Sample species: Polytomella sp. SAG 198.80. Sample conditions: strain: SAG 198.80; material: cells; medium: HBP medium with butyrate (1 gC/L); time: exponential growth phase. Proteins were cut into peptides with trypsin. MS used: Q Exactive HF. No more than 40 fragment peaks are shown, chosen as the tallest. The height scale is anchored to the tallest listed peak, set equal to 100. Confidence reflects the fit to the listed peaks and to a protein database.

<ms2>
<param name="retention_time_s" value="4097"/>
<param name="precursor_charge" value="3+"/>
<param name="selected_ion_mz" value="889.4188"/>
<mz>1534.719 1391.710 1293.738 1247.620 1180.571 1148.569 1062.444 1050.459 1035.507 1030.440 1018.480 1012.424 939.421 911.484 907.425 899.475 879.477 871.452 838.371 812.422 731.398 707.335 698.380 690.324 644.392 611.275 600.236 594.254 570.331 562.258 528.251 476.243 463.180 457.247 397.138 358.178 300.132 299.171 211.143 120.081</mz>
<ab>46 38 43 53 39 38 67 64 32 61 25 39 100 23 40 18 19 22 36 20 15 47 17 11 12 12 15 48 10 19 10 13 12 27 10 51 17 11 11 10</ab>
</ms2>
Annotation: {"y5+": 594.254, "y6+": 707.335, "y7+": 838.371, "y8+": 939.421, "y10+": 1180.571, "b10+": 1030.440, "y3-NH3+": 463.180, "y9-NH3+": 1050.459, "b6-H2O+": 600.236, "b10-H2O+": 1012.424, "int(PLM(ox))": 358.178, "int(PLM(ox)V)": 457.247, "int(PLM(ox)VL)": 570.331}
Peptide call: GASWTDPDSIPLM(ox)VLQTMLGGW(diox)DK (prob. 35%) or other (prob. 65%)
Precursor neutral mass: 2665.235 Da